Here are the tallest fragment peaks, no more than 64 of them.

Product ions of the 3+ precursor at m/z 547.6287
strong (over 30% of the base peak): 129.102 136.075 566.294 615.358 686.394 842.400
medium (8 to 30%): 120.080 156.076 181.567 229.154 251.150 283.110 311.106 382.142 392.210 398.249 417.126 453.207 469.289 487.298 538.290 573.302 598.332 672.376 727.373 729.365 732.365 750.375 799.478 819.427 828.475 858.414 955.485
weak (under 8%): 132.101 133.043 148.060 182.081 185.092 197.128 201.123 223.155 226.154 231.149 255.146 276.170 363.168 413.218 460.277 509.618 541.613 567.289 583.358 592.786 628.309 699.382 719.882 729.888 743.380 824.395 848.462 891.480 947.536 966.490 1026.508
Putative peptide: RQLAEEDLAQQRAL
Probability correct: 0.99
PTMs: none
Formula: C68H117N23O24
Calculated monoisotopic mass: 1639.8642 Da
Explained intensity: 36%
Bond coverage: 9 of 13
Taxon: Homo sapiens
Assigned peaks: 842.400 b7 | 615.358 y5 | 686.394 y6 | 598.332 b5 | 487.298 y4 | 469.289 b4 | 955.485 b8 | 727.373 b6 | 799.478 y7 | 398.249 b3 | 132.101 y1 | 824.395 b7-H2O | 699.382 a6

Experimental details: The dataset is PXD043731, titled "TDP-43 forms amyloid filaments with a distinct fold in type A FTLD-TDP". The sample derives from Homo sapiens. Cleaved with chymotrypsin. The spectra come from Orbitrap Eclipse, and fragmentation was by HCD.